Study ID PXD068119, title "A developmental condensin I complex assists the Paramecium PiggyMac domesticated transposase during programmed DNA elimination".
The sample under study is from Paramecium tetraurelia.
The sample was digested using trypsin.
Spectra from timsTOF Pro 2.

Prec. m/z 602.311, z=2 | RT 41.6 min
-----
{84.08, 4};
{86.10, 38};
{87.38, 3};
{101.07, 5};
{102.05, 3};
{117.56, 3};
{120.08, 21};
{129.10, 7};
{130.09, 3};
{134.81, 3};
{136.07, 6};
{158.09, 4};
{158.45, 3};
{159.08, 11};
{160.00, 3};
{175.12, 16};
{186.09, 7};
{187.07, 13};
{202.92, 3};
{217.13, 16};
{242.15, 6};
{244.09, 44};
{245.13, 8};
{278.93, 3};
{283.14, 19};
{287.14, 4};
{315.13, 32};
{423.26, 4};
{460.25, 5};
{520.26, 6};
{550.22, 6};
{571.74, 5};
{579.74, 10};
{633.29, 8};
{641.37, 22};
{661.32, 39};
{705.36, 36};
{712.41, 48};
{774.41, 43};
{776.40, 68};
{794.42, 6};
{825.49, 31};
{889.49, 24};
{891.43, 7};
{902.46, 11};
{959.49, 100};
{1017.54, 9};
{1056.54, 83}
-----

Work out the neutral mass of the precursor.
With 1.00728 as the proton mass, (m/z − 1.00728) × 2 = 1202.607 Da.

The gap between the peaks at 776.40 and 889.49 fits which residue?
The gap is 113.09, which matches leucine or isoleucine (L/I), residue mass 113.08.

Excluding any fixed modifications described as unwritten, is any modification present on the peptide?
Yes, namely oxidation on M8.

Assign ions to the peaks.
175.12 [y1], 705.36 [y6], 776.40 [y7], 889.49 [y8], 1017.54 [y10], 187.07 [b2], 244.09 [b3], 315.13 [b4], 158.09 [y1-NH3], 641.37 [y6-CH4SO], 712.41 [y7-CH4SO], 825.49 [y8-CH4SO], 159.08 [a2], 287.14 [a4], 242.15 [internal GAI], 86.10 [immonium L/I]

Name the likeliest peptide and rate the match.
DAGAIAGM[Oxidation]NVLR
How sure: 99%

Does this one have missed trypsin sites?
Zero missed sites.